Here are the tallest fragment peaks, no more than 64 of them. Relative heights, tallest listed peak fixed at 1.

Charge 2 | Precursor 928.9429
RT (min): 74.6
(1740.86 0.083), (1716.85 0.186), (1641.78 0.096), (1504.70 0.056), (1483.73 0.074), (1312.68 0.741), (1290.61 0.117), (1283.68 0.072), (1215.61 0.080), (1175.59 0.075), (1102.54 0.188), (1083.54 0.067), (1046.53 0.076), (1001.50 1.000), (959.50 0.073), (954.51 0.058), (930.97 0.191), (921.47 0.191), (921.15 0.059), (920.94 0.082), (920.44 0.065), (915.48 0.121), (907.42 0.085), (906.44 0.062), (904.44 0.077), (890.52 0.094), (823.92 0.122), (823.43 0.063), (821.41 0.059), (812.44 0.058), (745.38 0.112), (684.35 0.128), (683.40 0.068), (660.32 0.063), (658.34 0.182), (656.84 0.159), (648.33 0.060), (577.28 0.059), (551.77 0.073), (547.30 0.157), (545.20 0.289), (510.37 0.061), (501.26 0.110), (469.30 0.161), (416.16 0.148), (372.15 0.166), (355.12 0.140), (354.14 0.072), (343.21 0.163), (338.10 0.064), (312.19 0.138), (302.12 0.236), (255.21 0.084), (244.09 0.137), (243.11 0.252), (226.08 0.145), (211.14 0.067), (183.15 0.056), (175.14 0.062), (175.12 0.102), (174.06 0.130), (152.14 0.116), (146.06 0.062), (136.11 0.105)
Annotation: 146.06 -> a1 | 174.06 -> b1 | 175.12 -> y1 | 183.15 -> PL-28 internal | 211.14 -> PL internal | 226.08 -> NE-18 internal | 243.11 -> QN internal | 244.09 -> NE internal | 302.12 -> b2 | 312.19 -> PLT internal | 343.21 -> y3 | 354.14 -> QNE-18 internal | 372.15 -> QNE internal | 416.16 -> b3 | 501.26 -> y9^2 | 545.20 -> b4 | 547.30 -> y5 | 551.77 -> y10^2 | 648.33 -> y12-17^2 | 656.84 -> y12^2 | 684.35 -> y6 | 904.44 -> y8 | 1001.50 -> y9 | 1102.54 -> y10 | 1312.68 -> y12
Possible peptides:
* [Acetyl]-MQNEPLTPGYHGFPAR, firm
PTMs: acetylation on the N-terminus | Formula: C83H121N23O24S | Precursor mass error: +2.0 ppm | Share of listed intensity explained: 57% | Backbone bonds with an ion: 11 of 15 | Protein match: RNA binding protein fox-1 homolog 2 (RBFOX2, O43251) | Location: 1-16 | Observed mass: 1855.871 Da | Order not fixed by the main ion series: P5-L6, G9-Y10, G12-F13, P14-A15

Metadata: Sample species: Homo sapiens. Peptides were generated by digestion with trypsin. Precursor fragmentation: HCD.